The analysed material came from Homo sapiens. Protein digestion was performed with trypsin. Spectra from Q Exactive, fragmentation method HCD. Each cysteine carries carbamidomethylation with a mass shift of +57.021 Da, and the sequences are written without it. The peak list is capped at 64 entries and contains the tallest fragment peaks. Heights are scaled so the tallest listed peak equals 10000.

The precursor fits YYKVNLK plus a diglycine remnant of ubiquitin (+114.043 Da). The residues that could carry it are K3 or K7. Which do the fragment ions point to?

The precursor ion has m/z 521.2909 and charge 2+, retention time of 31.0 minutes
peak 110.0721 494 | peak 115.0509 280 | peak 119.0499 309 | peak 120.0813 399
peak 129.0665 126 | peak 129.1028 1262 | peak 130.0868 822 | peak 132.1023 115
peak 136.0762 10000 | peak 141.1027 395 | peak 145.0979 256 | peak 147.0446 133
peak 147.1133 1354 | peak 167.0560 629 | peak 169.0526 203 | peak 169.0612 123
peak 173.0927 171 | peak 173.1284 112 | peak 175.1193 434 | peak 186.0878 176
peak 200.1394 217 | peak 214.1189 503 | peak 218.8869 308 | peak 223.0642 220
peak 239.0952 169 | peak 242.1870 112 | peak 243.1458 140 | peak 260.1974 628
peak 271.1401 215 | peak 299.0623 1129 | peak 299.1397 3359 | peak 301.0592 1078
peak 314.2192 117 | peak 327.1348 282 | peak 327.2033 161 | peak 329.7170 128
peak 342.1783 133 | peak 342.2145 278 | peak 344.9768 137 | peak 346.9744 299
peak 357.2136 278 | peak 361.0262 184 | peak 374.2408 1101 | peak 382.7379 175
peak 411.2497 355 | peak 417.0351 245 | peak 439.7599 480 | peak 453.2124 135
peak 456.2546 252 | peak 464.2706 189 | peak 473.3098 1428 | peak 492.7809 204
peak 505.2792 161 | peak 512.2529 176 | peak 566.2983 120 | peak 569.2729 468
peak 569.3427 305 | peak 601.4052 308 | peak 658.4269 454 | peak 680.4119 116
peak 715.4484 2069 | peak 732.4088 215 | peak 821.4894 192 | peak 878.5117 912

The answer is K3, corresponding to YYK(gg)VNLK. Ion(s) y1 at 147.1133, y2 at 260.1974 and y4 at 473.3098: match for K3, no match for K7.

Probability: 0.99
Peak annotations: imm. Y 136.0762 | a2 299.1397 | y5 715.4484 | y4 473.3098 | y1 147.1133 | y1-18 129.1028 | y3 374.2408 | y6 878.5117 | y1-17 130.0868 | y2 260.1974 | VN internal 214.1189 | y6^2 439.7599 | b3 569.2729 | K(gg)VNL internal 569.3427 | b2 327.1348 | y3-17 357.2136 | K(gg)V internal 342.2145 | K(gg)VN internal 456.2546 | YK(gg)V internal 505.2792 | VNL internal 327.2033 | K(gg)V-28 internal 314.2192 | y2-18 242.1870